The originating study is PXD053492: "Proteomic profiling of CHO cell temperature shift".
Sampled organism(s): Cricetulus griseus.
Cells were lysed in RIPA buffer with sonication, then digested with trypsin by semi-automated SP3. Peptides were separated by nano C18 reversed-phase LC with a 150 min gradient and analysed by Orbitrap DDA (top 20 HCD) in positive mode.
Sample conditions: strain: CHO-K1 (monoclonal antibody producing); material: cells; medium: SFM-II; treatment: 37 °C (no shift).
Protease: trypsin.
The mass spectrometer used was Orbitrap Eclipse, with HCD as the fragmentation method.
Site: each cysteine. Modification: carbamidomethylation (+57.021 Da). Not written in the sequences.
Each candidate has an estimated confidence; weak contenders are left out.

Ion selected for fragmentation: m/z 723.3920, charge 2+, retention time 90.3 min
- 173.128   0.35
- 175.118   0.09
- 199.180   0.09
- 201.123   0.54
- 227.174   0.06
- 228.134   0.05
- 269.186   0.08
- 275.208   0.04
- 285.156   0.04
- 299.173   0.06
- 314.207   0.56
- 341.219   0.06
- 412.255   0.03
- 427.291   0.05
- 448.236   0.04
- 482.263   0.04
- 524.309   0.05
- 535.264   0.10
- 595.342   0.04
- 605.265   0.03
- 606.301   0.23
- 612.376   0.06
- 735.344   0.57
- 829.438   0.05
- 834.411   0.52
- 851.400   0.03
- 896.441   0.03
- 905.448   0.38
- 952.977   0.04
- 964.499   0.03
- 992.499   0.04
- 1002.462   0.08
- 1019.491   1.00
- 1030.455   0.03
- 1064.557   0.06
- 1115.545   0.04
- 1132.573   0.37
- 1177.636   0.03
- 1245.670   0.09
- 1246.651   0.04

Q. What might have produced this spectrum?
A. SLLINAVEASCIR
ID confidence: secure, 99%

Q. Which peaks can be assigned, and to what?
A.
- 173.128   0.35 a2
- 175.118   0.09 y1
- 199.180   0.09 internal LL-CO
- 201.123   0.54 b2
- 227.174   0.06 internal LL
- 228.134   0.05 internal IN
- 269.186   0.08 ?
- 275.208   0.04 ?
- 285.156   0.04 internal NAV
- 299.173   0.06 internal INA
- 314.207   0.56 b3
- 341.219   0.06 internal LIN
- 412.255   0.03 internal LINA
- 427.291   0.05 b4
- 448.236   0.04 y3
- 482.263   0.04 ?
- 524.309   0.05 b5-NH3
- 535.264   0.10 y4
- 595.342   0.04 b6-NH3
- 605.265   0.03 ?
- 606.301   0.23 y5
- 612.376   0.06 b6
- 735.344   0.57 y6
- 829.438   0.05 ?
- 834.411   0.52 y7
- 851.400   0.03 ?
- 896.441   0.03 ?
- 905.448   0.38 y8
- 952.977   0.04 ?
- 964.499   0.03 ?
- 992.499   0.04 ?
- 1002.462   0.08 y9-NH3
- 1019.491   1.00 y9
- 1030.455   0.03 ?
- 1064.557   0.06 ?
- 1115.545   0.04 y10-NH3
- 1132.573   0.37 y10
- 1177.636   0.03 ?
- 1245.670   0.09 y11
- 1246.651   0.04 ?